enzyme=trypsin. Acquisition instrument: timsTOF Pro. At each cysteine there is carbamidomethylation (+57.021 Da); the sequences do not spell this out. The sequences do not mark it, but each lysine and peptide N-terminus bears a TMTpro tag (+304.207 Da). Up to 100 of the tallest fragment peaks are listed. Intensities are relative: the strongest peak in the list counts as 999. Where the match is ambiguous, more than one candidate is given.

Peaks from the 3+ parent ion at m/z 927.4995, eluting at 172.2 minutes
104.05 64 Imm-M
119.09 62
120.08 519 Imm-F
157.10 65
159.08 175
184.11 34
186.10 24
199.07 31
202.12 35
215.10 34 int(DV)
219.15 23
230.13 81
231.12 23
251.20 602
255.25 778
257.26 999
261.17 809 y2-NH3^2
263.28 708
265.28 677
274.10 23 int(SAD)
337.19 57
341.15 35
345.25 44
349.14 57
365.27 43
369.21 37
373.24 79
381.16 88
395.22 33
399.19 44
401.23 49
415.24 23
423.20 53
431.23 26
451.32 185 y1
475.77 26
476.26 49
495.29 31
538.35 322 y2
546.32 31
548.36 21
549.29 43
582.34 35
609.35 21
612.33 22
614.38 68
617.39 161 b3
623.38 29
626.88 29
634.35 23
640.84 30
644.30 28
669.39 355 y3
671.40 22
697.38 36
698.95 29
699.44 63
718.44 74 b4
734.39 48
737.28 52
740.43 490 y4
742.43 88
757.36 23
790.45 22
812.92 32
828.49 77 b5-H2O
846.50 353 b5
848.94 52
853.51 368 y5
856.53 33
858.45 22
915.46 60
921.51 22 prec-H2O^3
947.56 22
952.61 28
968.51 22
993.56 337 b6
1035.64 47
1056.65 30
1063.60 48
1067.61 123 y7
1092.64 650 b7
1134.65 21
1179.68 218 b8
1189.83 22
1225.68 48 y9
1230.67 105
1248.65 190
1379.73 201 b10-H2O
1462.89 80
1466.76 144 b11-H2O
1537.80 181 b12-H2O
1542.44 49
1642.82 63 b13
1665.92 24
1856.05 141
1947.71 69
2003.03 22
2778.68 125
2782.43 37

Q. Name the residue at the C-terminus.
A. K = lysine.

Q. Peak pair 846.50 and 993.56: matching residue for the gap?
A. The spacing comes out at 147.06. That corresponds to phenylalanine (F), residue mass 147.07.

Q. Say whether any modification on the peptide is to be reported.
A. No, none.

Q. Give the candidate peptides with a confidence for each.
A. NVVTQFVSSMSASADVLAMSK (confidence 0.99)

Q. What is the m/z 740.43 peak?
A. What appears at m/z 740.43 is y4, namely the last 4 residues (AMSK), charge 1+.